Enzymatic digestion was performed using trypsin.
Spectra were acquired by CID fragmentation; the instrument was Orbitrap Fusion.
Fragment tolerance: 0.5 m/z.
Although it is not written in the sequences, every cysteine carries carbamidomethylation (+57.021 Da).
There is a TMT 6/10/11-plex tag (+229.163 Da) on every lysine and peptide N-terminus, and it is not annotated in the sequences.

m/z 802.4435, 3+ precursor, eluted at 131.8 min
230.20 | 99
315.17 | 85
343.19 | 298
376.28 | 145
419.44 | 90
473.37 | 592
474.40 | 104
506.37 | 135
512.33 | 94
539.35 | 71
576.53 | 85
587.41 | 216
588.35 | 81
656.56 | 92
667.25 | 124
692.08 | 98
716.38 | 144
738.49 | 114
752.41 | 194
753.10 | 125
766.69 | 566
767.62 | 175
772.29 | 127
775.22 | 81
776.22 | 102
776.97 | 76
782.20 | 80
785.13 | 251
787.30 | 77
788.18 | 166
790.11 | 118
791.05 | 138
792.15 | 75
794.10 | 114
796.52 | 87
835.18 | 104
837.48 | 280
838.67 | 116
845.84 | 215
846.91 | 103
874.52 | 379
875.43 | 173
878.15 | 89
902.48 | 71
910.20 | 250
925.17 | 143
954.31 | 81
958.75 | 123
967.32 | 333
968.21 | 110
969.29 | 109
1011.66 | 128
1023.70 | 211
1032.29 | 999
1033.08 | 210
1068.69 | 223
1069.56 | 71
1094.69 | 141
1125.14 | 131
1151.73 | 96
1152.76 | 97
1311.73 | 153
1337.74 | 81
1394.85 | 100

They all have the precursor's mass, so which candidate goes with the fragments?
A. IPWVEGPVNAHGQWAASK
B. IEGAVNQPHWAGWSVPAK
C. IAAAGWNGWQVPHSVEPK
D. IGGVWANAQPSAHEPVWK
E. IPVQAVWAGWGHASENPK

Answer: E
Matched b and y ions stand at 5 for A, 7 for B, 8 for C, 6 for D and 27 for E.

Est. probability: 99%
Explained peaks: 343.19 [b(1)] | 376.28 [y(1)] | 473.37 [y(2)] | 474.40 [y(2) iso1] | 506.37 [y(7) 2+] | 539.35 [b(3)] | 576.53 [b(9) 2+] | 587.41 [y(3)] | 588.35 [y(3) iso1] | 656.56 [y(10) 2+] | 692.08 [y(11) 2+] | 716.38 [y(4)] | 738.49 [b(5)] | 766.69 [b(12) 2+] | 785.13 [y(12) 2+] | 796.52 [precursor-H2O 3+] | 837.48 [b(6)] | 838.67 [b(6) iso1] | 874.52 [y(6)] | 875.43 [y(6) iso1] | 910.20 [b(15) 2+] | 925.17 [y(15)-H2O 2+] | 967.32 [b(16) 2+] | 1011.66 [y(7)] | 1023.70 [b(7)] | 1032.29 [y(17) 2+] | 1068.69 [y(8)] | 1069.56 [y(8) iso1] | 1094.69 [b(8)] | 1151.73 [b(9)] | 1311.73 [y(10)] | 1337.74 [b(10)] | 1394.85 [b(11)]